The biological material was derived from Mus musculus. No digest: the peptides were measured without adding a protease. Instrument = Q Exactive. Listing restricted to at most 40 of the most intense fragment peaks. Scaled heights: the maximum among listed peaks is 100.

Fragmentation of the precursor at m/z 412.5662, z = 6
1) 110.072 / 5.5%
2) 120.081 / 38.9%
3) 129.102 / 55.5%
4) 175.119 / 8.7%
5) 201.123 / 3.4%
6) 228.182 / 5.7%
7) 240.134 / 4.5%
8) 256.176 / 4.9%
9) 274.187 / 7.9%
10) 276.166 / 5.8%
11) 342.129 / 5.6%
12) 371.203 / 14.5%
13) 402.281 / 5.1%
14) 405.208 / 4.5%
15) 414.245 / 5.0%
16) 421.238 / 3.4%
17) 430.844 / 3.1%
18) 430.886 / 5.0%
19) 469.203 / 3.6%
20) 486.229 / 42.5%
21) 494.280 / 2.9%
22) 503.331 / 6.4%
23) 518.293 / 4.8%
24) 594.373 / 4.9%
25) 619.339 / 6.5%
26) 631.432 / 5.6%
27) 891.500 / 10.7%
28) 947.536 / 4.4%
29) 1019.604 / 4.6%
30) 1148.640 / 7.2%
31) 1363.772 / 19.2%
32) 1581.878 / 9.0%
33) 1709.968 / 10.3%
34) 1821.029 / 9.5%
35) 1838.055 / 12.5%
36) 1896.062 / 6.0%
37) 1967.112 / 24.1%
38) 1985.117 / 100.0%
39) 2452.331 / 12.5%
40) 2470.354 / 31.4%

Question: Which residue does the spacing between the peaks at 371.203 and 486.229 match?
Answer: Delta = 115.026; match: aspartate (D) (residue mass 115.027).

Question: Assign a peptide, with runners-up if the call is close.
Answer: RVDDFKKAFSKEKMEKTKVR
Posterior probability: 0.99

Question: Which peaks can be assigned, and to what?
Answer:
  120.081 b2-NH3 2+
  175.119 y1
  228.182 a2
  256.176 b2
  274.187 y2
  371.203 b3
  402.281 y3
  469.203 b4-NH3
  486.229 b4
  503.331 y4
  631.432 y5
  891.500 y7
  1019.604 y8
  1148.640 y9
  1363.772 y11
  1581.878 y13
  1709.968 y14
  1821.029 y15-NH3
  1838.055 y15
  1967.112 y16-H2O
  1985.117 y16
  2470.354 prec

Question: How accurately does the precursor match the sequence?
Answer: theoretical_mz=412.5660; error=+0.4 ppm.